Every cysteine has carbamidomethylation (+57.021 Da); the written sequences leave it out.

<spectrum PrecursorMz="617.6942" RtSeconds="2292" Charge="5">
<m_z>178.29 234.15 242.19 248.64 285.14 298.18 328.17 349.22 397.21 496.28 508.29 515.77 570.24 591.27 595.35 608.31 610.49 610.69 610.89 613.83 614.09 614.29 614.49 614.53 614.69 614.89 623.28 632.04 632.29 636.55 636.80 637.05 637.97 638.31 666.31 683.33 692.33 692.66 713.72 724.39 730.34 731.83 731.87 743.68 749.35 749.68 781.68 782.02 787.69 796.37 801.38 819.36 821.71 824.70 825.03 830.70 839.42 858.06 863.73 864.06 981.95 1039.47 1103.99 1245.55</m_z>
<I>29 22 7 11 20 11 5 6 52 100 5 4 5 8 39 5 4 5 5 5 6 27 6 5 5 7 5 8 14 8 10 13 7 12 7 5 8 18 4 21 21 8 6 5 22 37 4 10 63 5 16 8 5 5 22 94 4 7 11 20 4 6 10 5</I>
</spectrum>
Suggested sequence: FHNGNLPLHEN(deam)GMQIHAYNGDEVVYSK 90%
Mods: deamidation on N11; Calculated mass: 3083.4196 Da; Precursor mass error: +4.9 ppm; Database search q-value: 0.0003; From protein: L-serine dehydratase 1 (sdaA, P16095); Protein positions: 115-141; Order taken from the database: F1-H2, N3-N5, P7-H9, E10-G12, Q14-H16, S26-K27
Peak labels: 234.15 = y2, 248.64 = y4^2, 285.14 = b2, 298.18 = y5^2, 397.21 = y3, 496.28 = y4, 515.77 = b9^2, 570.24 = b5, 595.35 = y5, 614.09 = prec-H2O^5, 614.29 = b16^3, 637.97 = b17^3, 638.31 = b17^3+i, 666.31 = b12^2, 683.33 = b6, 692.33 = b18^3, 692.66 = b18^3+i, 724.39 = y6, 730.34 = b19^3, 731.83 = b13^2, 749.35 = b20^3, 749.68 = b20^3+i, 787.69 = b21^3, 801.38 = y21^3, 830.70 = b22^3, 839.42 = y7, 863.73 = b23^3, 864.06 = b23^3+i, 1245.55 = b22^2

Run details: The specimen is from Escherichia coli. Sample conditions: fraction: peptide SEC fraction 7. Digestion of the proteins employed trypsin. How were the spectra acquired? On Orbitrap Fusion Lumos, using HCD.